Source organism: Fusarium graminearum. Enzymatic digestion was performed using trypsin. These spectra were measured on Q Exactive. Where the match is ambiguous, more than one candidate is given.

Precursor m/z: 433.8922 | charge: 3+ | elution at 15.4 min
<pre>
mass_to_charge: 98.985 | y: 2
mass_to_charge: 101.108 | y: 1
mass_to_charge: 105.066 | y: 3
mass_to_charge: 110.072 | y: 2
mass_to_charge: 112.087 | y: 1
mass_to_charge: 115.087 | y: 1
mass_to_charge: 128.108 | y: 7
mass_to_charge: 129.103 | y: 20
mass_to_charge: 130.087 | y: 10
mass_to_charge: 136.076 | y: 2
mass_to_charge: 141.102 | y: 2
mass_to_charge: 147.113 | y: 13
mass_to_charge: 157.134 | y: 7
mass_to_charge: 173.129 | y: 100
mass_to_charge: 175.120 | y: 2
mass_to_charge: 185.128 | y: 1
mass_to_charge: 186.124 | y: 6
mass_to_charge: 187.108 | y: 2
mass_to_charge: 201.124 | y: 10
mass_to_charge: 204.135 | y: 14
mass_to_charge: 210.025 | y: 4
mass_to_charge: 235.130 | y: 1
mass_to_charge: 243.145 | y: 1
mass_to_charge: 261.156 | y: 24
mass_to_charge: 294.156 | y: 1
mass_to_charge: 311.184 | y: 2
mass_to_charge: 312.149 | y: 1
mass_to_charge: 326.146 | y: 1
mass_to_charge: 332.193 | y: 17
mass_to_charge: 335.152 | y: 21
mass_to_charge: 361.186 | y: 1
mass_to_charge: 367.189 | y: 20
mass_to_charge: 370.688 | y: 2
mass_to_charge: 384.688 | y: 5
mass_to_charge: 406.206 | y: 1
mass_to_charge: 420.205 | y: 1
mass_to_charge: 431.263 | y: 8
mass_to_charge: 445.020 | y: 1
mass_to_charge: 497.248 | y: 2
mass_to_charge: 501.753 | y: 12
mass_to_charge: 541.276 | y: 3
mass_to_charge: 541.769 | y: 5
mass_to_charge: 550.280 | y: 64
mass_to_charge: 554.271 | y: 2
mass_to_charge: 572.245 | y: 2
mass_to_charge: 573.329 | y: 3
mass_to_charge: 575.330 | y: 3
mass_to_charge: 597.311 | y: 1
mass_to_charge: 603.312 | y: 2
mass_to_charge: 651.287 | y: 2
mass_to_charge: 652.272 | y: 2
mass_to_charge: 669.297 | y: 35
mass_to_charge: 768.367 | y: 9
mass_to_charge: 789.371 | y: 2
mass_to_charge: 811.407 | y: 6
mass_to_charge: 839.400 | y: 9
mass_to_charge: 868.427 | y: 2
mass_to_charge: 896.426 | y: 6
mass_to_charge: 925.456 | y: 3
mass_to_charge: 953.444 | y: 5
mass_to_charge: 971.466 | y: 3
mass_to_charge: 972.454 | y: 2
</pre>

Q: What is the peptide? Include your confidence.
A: SIPGRGEGDVAGGK, 99%

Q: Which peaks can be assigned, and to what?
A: {"101.108": "imm K", "112.087": "imm R-NH3", "129.103": "y1-H2O", "130.087": "y1-NH3", "147.113": "y1", "173.129": "a2", "186.124": "y2-H2O", "187.108": "y2-NH3", "201.124": "b2", "204.135": "y2", "243.145": "y3-H2O", "261.156": "y3", "311.184": "internal PGR", "332.193": "y4", "367.189": "y12(3+)", "431.263": "y5", "497.248": "internal PGRGE", "501.753": "y11(2+)", "541.276": "y12-H2O(2+)", "541.769": "y12-NH3(2+)", "550.280": "y12(2+)", "554.271": "internal PGRGEG", "603.312": "y7", "789.371": "y9"}